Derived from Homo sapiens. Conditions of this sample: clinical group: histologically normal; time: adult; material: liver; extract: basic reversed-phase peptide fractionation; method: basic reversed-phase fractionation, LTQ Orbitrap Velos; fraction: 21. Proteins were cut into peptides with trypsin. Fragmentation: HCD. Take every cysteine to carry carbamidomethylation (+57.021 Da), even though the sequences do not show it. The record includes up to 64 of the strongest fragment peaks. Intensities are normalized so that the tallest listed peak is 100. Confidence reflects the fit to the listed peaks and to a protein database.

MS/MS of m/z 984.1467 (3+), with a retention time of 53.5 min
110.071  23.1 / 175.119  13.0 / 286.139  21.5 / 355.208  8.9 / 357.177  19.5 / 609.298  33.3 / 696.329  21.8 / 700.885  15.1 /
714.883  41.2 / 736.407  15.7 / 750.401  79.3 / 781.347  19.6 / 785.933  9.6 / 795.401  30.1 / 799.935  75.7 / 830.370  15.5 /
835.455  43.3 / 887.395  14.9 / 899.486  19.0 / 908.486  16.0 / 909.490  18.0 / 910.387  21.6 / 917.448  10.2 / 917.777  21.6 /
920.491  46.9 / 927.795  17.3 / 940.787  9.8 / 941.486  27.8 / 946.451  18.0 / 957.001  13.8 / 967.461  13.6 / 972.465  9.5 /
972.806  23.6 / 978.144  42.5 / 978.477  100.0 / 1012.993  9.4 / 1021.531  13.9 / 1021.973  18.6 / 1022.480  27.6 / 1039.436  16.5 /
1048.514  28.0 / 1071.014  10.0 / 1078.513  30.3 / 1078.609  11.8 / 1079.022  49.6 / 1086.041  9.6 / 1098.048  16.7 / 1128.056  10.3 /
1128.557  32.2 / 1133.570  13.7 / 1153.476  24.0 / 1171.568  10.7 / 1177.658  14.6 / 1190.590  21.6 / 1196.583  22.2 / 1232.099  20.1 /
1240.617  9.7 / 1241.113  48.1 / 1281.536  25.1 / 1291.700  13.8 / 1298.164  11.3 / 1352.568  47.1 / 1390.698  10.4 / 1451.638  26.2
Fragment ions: y(1) +R at 175.119, y(5) at 609.298, y(7) +GD at 781.347, y(8) +E at 910.387, y(9) +E at 1039.436, y(10) +N at 1153.476, y(11) +Q at 1281.536, y(12) +A at 1352.568, y(13) +V at 1451.638, y(15)(2+) +HA at 830.370, y(16)(2+) +N at 887.395, y(19)(2+) +GLV at 1021.973, y(20)(2+) +L at 1078.513, y(21)(2+) +V at 1128.056, y(22)(2+) +H at 1196.583, y(23)(2+) +A at 1232.099, y(26)(3+) +GTE at 917.448, y(27)(3+) +S at 946.451, b(7) at 696.329, b(8) +V at 795.401, b(9) +L at 908.486, b(12) +GLV at 1177.658, b(13) +N at 1291.700, b(14)(2+) +H at 714.883, b(15)(2+) +A at 750.401, b(16)(2+) +V at 799.935, b(17)(2+) +A at 835.455, b(18)(2+) +Q at 899.486, b(23)(2+) at 1171.568, prec-18(3+) at 978.144, prec-17(3+) at 978.477, imm H at 110.071, b(9) iso1 at 909.490, y(26)(3+) iso1 at 917.777, y(19)(2+) iso1 at 1022.480, y(20)(2+) iso1 at 1079.022
Candidate peptides: {"LSGTEAHVLGLVNHAVAQNEEGDAAYQ[Deamidated]R": "almost certain, 99%"}
Mods: deamidation on Q27 | Chemical formula: C125H196N38O45 | Species: Homo sapiens | Residues whose order the peaks leave open: G3-E5, G10-V12, G22-D23, A24-Q27